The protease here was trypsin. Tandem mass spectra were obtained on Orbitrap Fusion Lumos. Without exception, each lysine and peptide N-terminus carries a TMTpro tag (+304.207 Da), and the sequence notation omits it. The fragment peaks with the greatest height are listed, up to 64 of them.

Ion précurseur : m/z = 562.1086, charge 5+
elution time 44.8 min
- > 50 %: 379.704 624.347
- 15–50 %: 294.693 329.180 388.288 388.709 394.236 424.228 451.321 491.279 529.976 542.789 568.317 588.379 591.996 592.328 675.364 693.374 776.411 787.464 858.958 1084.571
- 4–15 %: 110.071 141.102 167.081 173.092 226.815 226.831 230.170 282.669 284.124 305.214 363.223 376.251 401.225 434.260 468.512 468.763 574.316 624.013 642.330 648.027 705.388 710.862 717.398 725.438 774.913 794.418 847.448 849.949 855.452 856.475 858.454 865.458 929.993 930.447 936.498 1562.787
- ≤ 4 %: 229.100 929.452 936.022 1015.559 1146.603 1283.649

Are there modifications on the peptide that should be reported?
No, nothing to report.

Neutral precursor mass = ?
The calculation (m/z − 1.00728) × 5 returns 2805.507 Da.

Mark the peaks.
451.321 -> y1 +K, 588.379 -> y2 +H, 294.693 -> y2++, 725.438 -> y3 +H, 363.223 -> y3++, 856.475 -> y4 +M, 1084.571 -> y6 +PM, 542.789 -> y6++, 529.976 -> y8+++ +AK, 568.317 -> y9+++ +D, 591.996 -> y10+++ +A, 936.022 -> y11++ +P, 624.347 -> y11+++, 648.027 -> y12+++ +A, 705.388 -> y14+++ +TA, 376.251 -> b1 +A, 491.279 -> b2 +D, 592.328 -> b3 +T, 693.374 -> b4 +T, 794.418 -> b5 +T, 865.458 -> b6 +A, 936.498 -> b7 +A, 574.316 -> b3-H2O, 675.364 -> b4-H2O, 776.411 -> b5-H2O, 847.448 -> b6-H2O, 173.092 -> int TA, 229.100 -> int PM, 284.124 -> int PAD, 787.464 -> int PADAK, 110.071 -> H immonium, 305.214 -> intact tag

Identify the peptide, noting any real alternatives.
ADTTTAAPADAKPMMHHK (high)